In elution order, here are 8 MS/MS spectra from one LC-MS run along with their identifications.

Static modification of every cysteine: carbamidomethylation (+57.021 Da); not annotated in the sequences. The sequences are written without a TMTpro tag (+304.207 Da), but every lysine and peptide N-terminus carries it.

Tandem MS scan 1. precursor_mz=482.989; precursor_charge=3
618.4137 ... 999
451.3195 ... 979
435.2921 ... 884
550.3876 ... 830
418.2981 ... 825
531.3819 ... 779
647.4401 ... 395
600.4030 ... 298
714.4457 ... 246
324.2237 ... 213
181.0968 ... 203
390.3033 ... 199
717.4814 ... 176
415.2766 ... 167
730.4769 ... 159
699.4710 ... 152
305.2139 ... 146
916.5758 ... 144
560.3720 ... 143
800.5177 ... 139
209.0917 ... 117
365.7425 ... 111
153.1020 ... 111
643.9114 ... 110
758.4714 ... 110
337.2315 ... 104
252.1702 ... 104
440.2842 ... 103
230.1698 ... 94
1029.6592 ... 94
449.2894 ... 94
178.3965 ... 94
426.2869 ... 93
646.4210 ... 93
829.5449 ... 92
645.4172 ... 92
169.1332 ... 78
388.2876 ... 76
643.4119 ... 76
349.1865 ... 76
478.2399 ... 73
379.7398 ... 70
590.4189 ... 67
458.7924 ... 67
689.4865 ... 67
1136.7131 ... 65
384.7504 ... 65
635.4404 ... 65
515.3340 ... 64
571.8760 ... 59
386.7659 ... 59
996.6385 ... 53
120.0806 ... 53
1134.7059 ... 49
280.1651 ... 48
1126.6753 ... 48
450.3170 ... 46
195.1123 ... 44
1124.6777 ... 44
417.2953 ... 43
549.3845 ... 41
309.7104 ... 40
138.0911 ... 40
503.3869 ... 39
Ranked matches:
1) IISVT(-18.01)PVK: very likely
Backbone bonds with an ion: 7 of 7; Source protein: Sister chromatid cohesion protein PDS5 homolog A (PDS5A, Q29RF7); Residues: 1204-1211; Protein's organism: Homo sapiens; Precursor neutral mass: 1445.945 Da; Order not fixed by the main ion series: none
Fragment assignments: T(-18.01)P-CO internal 153.10 | T(-18.01)P internal 181.10 | VT(-18.01)P internal 280.17 | cleaved tag 305.21 | y3(2+) 324.22 | y4(2+) 365.74 | a1 390.30 | y5(2+) 415.28 | b1 418.30 | y1 451.32 | y6(2+) 458.79 | a2 503.39 | y7(2+) 515.33 | b2 531.38 | y2 550.39 | a3 590.42 | b3-H2O 600.40 | b3 618.41 | y3 647.44 | a4 689.49 | b4-H2O 699.47 | b4 717.48 | y4 730.48 | b5 800.52 | y5 829.54 | y6 916.58 | b7 996.64 | y7 1029.66

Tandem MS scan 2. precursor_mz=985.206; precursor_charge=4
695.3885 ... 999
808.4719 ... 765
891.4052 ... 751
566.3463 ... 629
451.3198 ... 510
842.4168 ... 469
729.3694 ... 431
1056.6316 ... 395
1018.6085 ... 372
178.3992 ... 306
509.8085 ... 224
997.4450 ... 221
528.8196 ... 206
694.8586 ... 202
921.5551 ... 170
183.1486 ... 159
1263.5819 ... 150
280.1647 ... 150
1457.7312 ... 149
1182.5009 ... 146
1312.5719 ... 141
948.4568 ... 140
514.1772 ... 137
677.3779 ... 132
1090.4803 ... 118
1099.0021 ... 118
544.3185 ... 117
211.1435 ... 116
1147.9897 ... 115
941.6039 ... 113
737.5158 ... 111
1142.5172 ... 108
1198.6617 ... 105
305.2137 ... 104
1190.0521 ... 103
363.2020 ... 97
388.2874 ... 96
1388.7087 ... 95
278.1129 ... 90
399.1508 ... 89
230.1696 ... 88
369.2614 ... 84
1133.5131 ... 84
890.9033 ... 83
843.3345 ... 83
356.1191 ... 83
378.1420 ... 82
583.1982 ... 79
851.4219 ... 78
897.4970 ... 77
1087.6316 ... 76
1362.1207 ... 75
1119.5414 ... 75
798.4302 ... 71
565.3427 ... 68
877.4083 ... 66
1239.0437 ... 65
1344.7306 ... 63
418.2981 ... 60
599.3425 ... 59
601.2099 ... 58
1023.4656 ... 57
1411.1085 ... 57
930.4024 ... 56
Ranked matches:
1) KGFN(+0.98)GCDS(+79.97)PEPDGEDS(+79.97)LEQSPLLEDK via the M+1 peak: very likely
Backbone bonds with an ion: 14 of 25; Source protein: Myocyte-specific enhancer factor 2D (MEF2D, Q14814); Residues: 91-116; Protein's organism: Homo sapiens; Precursor neutral mass: 3936.795 Da (M+1 peak); Order not fixed by the main ion series: G2-F3, G5-D7, S8-E10, P11-D12, G13-E14, S16-S20
Fragment assignments: PL-CO internal 183.15 | PL internal 211.14 | cleaved tag 305.21 | b1(2+) 369.26 | EPDG internal 399.15 | y1 451.32 | y6(2+) 509.81 | PDGED internal 514.18 | b4(2+) 528.82 | y7-H2O(2+) 544.32 | y2 566.35 | y3-H2O 677.38 | b7(2+) 694.86 | y3 695.39 | b8-H3PO4(2+) 729.37 | b1 737.52 | y4 808.47 | b10-H3PO4(2+) 842.42 | b10(2+) 891.41 | y5 921.56 | b3 941.60 | b12-H3PO4(2+) 948.46 | b12(2+) 997.45 | y6 1018.61 | b4 1056.63 | y7-H2O 1087.63 | b14(2+) 1090.48 | b15-H3PO4(2+) 1099.00 | b15(2+) 1147.99 | b16-H3PO4(2+) 1182.50 | b17-H3PO4(2+) 1239.04 | y9-H2O 1344.73 | b7 1388.71 | b20-H3PO4(2+) 1411.11 | b8-H3PO4 1457.73

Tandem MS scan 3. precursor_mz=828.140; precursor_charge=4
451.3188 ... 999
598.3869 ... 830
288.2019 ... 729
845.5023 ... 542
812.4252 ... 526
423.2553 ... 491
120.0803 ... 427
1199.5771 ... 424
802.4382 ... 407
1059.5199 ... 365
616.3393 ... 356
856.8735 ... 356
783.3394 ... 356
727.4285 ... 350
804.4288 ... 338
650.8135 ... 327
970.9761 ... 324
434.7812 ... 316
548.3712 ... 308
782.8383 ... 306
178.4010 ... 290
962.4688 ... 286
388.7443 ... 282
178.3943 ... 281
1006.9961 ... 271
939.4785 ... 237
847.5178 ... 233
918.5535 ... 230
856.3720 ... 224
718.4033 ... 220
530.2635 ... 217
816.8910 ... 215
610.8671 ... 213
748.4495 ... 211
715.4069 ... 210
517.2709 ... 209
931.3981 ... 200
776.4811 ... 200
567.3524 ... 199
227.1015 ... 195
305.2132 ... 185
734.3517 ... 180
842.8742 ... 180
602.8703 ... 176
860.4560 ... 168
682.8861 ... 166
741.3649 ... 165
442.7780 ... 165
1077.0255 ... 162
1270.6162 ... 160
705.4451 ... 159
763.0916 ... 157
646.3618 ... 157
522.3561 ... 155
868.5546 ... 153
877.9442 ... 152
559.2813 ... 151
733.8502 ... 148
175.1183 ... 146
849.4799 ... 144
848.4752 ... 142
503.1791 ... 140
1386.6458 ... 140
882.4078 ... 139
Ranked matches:
1) MKPPAACAGDM(+15.99)ADAAS(+79.97)PCSVVNDLR via the M+1 peak: near certain
Backbone bonds with an ion: 16 of 24; Source protein: Thimet oligopeptidase (THOP1, P52888); Residues: 1-25; Protein's organism: Homo sapiens; Precursor neutral mass: 3308.531 Da (M+1 peak); Order not fixed by the main ion series: M1-K2, P3-A5, G9-D10, A12-D13, A14-S16, N22-D23
Fragment assignments: y1 175.12 | y2 288.20 | cleaved tag 305.21 | b2(2+) 434.78 | y4 517.27 | y9(2+) 530.26 | b5(2+) 567.35 | b6(2+) 602.87 | y5 616.34 | b7(2+) 682.89 | y6 715.41 | b8(2+) 718.40 | y7 802.44 | b10(2+) 804.43 | b2 868.55 | b11(2+) 877.94 | y8 962.47 | b13(2+) 970.98 | y9 1059.52 | y11-H3PO4 1199.58 | y12-H3PO4 1270.62

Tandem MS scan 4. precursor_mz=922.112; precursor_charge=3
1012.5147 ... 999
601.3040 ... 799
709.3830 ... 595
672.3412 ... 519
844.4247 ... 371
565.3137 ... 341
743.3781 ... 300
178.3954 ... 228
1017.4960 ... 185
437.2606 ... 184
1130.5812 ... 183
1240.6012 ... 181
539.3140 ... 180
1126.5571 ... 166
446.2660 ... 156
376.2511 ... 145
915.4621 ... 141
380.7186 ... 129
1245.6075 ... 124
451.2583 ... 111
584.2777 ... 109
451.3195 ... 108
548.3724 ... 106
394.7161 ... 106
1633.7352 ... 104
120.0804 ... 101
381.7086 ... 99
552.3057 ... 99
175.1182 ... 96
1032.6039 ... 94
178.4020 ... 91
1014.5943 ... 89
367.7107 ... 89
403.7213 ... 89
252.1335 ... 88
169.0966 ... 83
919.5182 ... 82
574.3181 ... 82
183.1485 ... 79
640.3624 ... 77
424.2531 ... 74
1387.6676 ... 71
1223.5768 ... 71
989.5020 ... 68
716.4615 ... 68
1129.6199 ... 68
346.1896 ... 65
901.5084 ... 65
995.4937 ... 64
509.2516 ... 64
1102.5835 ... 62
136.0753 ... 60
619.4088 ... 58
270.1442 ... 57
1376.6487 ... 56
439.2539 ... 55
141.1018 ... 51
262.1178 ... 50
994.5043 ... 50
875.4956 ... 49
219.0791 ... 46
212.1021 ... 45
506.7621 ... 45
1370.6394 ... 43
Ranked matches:
1) AYTS(+79.97)PLIDMFNNPATAAPNSQR via the M+1 peak: near certain
Backbone bonds with an ion: 16 of 21; Source protein: BAR/IMD domain-containing adapter protein 2-like 1 (BAIAP2L1, Q9UHR4); Residues: 292-313; Protein's organism: Homo sapiens; Precursor neutral mass: 2763.314 Da (M+1 peak); Order not fixed by the main ion series: S4-L6, P18-Q21
Fragment assignments: imm(F) 120.08 | imm(Y) 136.08 | PA-CO internal 141.10 | PA internal 169.10 | y1 175.12 | NP internal 212.10 | PAT-H2O internal 252.13 | FN internal 262.12 | PAT internal 270.14 | b1 376.25 | PLID internal 439.25 | y10(2+) 506.76 | b2 539.31 | y5-NH3 584.28 | y5 601.30 | b3 640.36 | y6 672.34 | b4-H3PO4 709.38 | y7 743.38 | y8 844.42 | y9 915.46 | b6-H3PO4 919.52 | a6 989.50 | y10-H2O 994.50 | y10-NH3 995.49 | y10 1012.51 | b6 1017.50 | b7-H3PO4 1032.60 | a7 1102.58 | y11 1126.56 | b7 1130.58 | y12-NH3 1223.58 | y12 1240.60 | b8 1245.61 | y13-NH3 1370.64 | b9 1376.65 | y13 1387.67 | y15 1633.74

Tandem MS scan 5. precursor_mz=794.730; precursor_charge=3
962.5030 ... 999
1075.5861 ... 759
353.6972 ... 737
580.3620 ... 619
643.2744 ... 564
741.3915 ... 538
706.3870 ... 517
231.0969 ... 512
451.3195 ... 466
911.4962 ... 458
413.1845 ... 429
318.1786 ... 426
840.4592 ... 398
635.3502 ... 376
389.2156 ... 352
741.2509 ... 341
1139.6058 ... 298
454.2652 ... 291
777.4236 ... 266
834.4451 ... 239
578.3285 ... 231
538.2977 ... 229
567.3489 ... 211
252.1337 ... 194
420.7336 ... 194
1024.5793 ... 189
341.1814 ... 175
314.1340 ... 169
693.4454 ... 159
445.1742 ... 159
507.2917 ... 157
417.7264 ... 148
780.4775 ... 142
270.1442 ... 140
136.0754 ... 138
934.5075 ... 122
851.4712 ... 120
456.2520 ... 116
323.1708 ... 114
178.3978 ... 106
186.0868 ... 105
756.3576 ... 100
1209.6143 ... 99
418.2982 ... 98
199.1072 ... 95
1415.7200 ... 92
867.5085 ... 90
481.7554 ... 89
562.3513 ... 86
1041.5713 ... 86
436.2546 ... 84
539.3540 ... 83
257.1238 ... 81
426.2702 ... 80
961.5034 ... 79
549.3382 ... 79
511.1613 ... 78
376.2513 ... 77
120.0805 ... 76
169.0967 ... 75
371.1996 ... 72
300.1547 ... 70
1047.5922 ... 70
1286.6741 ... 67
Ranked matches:
1) AMQAAGQIPATALLPTMT(+79.97)PD: very likely
Backbone bonds with an ion: 10 of 19; Source protein: Splicing factor U2AF 65 kDa subunit (U2AF2, P26368); Residues: 109-128; Protein's organism: Homo sapiens; Precursor neutral mass: 2381.168 Da; Order not fixed by the main ion series: P9-L14, P15-T18, P19-D20
Fragment assignments: y2 231.10 | PAT-H2O internal 252.13 | AGQ internal 257.12 | PAT internal 270.14 | y3-H3PO4 314.13 | PATA internal 341.18 | b1 376.25 | y4-H3PO4 445.17 | PATAL internal 454.27 | b2 507.29 | PTMT(+79.97) internal 511.16 | PATALL internal 567.35 | b3 635.35 | y6-H3PO4 643.27 | b4 706.39 | y6 741.25 | y7-H3PO4 756.36 | b5 777.42 | b6 834.45 | a7 934.51 | b7 962.50 | a8 1047.59 | b8 1075.59 | y12-H3PO4 1209.61

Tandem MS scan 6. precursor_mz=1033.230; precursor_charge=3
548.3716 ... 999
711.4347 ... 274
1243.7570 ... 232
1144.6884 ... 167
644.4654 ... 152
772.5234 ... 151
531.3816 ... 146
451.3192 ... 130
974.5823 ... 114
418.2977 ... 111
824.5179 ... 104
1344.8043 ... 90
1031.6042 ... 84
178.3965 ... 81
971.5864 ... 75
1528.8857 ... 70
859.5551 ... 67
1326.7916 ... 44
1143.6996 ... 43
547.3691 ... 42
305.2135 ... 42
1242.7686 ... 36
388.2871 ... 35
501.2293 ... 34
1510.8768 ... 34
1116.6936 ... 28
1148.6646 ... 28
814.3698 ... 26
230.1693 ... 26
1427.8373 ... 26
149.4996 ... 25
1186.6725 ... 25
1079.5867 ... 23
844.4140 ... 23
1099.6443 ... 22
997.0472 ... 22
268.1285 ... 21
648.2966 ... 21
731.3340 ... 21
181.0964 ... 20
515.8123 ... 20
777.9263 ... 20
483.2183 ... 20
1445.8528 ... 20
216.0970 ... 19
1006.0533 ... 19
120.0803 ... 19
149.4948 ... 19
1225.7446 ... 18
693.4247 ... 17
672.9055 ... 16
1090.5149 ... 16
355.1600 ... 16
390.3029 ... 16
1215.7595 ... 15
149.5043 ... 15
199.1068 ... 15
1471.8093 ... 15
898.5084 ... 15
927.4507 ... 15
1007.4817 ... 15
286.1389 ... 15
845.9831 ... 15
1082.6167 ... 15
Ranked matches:
1) LIIQSN(+0.98)GLVTT(+79.97)TPTSSQFLYPK: very likely
Backbone bonds with an ion: 18 of 21; Source protein: Transcription factor JunD (JUND, P17535); Residues: 106-127; Protein's organism: Homo sapiens; Precursor neutral mass: 3096.668 Da; Order not fixed by the main ion series: T11-T12, P13-S15
Fragment assignments: imm(F) 120.08 | TP-H2O internal 181.10 | TP internal 199.11 | QS internal 216.10 | N(+0.98)GL internal 286.14 | cleaved tag 305.21 | a1 390.30 | b1 418.30 | y1 451.32 | PTSSQ internal 501.23 | b2 531.38 | y2 548.37 | b3 644.47 | PTSSQF internal 648.30 | y3-H2O 693.42 | y3 711.43 | b4 772.52 | y11-H2O(2+) 777.93 | y4 824.52 | b5 859.56 | y5 971.59 | b6 974.58 | b7 1031.60 | y6-NH3 1082.62 | y6 1099.64 | a8 1116.69 | b8 1144.69 | y7 1186.67 | a9 1215.76 | b9-H2O 1225.74 | b9 1243.76 | b10-H2O 1326.79 | b10 1344.80 | b11-H3PO4 1427.84 | y10 1471.81 | b12-H3PO4 1528.89

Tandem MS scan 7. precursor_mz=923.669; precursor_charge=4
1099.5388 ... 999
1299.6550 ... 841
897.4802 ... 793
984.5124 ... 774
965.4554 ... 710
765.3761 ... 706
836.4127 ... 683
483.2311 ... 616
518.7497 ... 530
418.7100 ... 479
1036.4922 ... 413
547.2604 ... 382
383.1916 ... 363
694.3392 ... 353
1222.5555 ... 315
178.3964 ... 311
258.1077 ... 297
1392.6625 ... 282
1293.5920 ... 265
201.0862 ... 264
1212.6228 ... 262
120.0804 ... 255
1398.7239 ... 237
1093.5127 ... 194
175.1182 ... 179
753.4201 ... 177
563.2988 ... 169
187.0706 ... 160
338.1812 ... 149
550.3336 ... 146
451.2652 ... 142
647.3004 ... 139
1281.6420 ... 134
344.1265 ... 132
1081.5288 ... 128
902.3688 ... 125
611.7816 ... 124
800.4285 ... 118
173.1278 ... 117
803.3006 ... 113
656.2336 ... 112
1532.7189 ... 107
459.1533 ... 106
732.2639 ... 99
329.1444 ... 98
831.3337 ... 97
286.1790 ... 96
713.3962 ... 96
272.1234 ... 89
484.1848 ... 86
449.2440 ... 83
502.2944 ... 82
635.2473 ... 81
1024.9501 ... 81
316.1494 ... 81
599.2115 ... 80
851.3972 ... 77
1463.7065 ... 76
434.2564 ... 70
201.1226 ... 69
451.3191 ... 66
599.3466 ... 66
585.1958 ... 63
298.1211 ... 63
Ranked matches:
1) EEMAAEAGEAVAS(+79.97)PMDDGFVSLDSPSYVLYR via the M+1 peak: near certain
Backbone bonds with an ion: 24 of 30; Source protein: Protein farnesyltransferase/geranylgeranyltransferase type-1 subunit alpha (FNTA, P49354); Residues: 37-67; Protein's organism: Homo sapiens; Precursor neutral mass: 3690.647 Da (M+1 peak); Order not fixed by the main ion series: S13-F19
Fragment assignments: imm(F) 120.08 | SL-CO internal 173.13 | y1 175.12 | GE internal 187.07 | AE internal 201.09 | SL internal 201.12 | EAG internal 258.11 | AAE internal 272.12 | SLD internal 316.15 | AEAG internal 329.14 | y2 338.18 | PMD internal 344.13 | b1 434.26 | y7(2+) 449.24 | y3 451.27 | PMDD internal 459.15 | y4 550.33 | b2 563.30 | b3 694.34 | y5 713.40 | b4 765.38 | y6 800.43 | b5 836.41 | y7 897.48 | b6 965.46 | y8 984.51 | b7 1036.49 | y9-H2O 1081.53 | b8 1093.51 | y9 1099.54 | y10 1212.62 | b9 1222.56 | y11-H2O 1281.64 | b10 1293.59 | y11 1299.66 | b11 1392.66 | y12 1398.72 | b12 1463.71 | b13-H3PO4 1532.72

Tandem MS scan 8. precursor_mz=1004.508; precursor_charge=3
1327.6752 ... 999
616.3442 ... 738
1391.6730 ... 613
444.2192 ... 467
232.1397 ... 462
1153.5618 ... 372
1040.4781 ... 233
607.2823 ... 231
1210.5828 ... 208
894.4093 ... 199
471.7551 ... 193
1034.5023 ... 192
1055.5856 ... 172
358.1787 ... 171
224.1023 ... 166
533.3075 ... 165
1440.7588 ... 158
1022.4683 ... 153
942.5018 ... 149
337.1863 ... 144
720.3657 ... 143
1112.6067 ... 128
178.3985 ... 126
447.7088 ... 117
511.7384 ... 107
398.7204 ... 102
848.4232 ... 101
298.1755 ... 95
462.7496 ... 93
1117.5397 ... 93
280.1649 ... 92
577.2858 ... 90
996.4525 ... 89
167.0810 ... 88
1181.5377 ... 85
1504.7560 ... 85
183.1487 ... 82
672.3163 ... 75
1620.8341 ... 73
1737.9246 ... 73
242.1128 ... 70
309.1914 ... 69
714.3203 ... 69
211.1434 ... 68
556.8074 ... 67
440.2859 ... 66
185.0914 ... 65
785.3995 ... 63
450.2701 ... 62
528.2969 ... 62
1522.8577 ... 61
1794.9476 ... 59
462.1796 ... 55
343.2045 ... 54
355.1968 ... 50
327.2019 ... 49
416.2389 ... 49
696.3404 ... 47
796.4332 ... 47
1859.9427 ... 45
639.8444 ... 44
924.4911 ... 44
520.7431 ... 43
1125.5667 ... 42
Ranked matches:
1) PMT(+79.97)PTQIGPSLLPIM(+15.99)WQLYPDGR: near certain
Backbone bonds with an ion: 14 of 22; Source protein: T-cell leukemia/lymphoma protein 1A (TCL1A, P56279); Residues: 61-83; Protein's organism: Homo sapiens; Precursor neutral mass: 3010.502 Da; Order not fixed by the main ion series: P1-M2, P4-Q6, P9-L11, P13-I14, P20-D21, G22-R23
Fragment assignments: PS-H2O internal 167.08 | LP-CO internal 183.15 | PS internal 185.09 | LP internal 211.14 | GPS-H2O internal 224.10 | y2 232.14 | GPS internal 242.11 | PSL-H2O internal 280.16 | PSL internal 298.18 | IGPS internal 355.20 | PIM(+15.99) internal 358.18 | y4 444.22 | M(+15.99)WQ internal 462.18 | b2 533.31 | y5 607.28 | b3-H3PO4 616.34 | PIM(+15.99)WQ internal 672.32 | y11(2+) 696.34 | b3 714.32 | y6 720.37 | PIM(+15.99)WQL internal 785.40 | y7 848.42 | b5-H2O 894.41 | b6-H3PO4 942.50 | b6-H2O 1022.47 | y8 1034.50 | b6 1040.48 | b7-H3PO4 1055.59 | b8-H3PO4 1112.61 | y9-CH4SO 1117.54 | a7 1125.57 | b7 1153.56 | y9 1181.54 | b8 1210.58 | y11-CH4SO 1327.68 | y11 1391.67 | y12-CH4SO 1440.76 | y12 1504.76 | b12-H3PO4 1522.86 | b12 1620.83 | y15-CH4SO 1737.92 | y16-CH4SO 1794.95

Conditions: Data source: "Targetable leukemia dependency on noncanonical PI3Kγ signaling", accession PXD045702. Sample from Homo sapiens. The sample: extract: phosphopeptide enrichment (Fe-NTA). The protease here was trypsin. Acquisition: HCD on Orbitrap Fusion Lumos.